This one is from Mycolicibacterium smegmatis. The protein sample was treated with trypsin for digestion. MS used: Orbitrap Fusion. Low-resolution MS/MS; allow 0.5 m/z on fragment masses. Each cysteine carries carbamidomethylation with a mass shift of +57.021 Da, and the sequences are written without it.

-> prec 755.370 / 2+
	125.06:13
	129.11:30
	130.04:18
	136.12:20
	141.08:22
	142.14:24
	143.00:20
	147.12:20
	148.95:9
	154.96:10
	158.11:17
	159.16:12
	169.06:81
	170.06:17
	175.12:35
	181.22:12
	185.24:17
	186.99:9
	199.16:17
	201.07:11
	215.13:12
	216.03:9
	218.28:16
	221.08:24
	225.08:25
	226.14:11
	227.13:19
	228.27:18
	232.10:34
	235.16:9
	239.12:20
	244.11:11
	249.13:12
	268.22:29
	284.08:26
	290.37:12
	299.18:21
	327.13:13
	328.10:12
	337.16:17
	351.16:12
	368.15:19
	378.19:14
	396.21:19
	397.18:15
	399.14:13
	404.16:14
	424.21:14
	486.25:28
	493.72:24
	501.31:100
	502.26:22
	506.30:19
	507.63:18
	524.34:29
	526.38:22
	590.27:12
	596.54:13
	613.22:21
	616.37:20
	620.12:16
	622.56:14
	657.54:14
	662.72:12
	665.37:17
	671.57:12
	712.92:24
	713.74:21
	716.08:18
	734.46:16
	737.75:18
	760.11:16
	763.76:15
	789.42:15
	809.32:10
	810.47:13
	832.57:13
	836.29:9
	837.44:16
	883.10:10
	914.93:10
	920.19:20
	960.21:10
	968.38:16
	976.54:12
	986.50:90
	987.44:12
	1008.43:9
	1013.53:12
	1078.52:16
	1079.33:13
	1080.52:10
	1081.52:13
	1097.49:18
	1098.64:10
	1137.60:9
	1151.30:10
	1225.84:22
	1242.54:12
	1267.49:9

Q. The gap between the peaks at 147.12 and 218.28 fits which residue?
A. The difference is 71.16, which corresponds to alanine (A), residue mass 71.04.

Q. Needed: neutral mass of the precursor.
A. 1508.725 Da; that is (m/z − 1.00728) times 2.

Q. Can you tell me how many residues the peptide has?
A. Residues: 14.

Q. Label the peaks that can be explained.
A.
y1 +K: 147.12
y2 +A: 218.28
y4 +DA: 404.16
y5 +P: 501.31
y6 +D: 616.37
y9 +PSW: 986.50
y9^2: 493.72
y11 +QQ: 1242.54
y12^2 +V: 671.57
b2 +PA: 169.06
b3 +V: 268.22
b4 +Q: 396.21
b5 +Q: 524.34
y1-H2O: 129.11
y10-NH3: 1097.49
b4-H2O: 378.19
b5-H2O: 506.30
a2: 141.08
imm. W: 159.16
y5 iso1: 502.26
y9 iso1: 987.44
y10-NH3 iso1: 1098.64

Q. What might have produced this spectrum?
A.
#1 PAVQQPSWDPDAAK, 0.99

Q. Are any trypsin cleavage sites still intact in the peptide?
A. None.

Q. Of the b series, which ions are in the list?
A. b2, b3, b4 and b5.

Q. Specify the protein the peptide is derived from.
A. Phospho-2-dehydro-3-deoxyheptonate aldolase AroG (aroG, A0R033), residues 33 to 46.

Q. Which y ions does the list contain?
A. y1, y2, y4, y5, y6, y9, y11 and y12.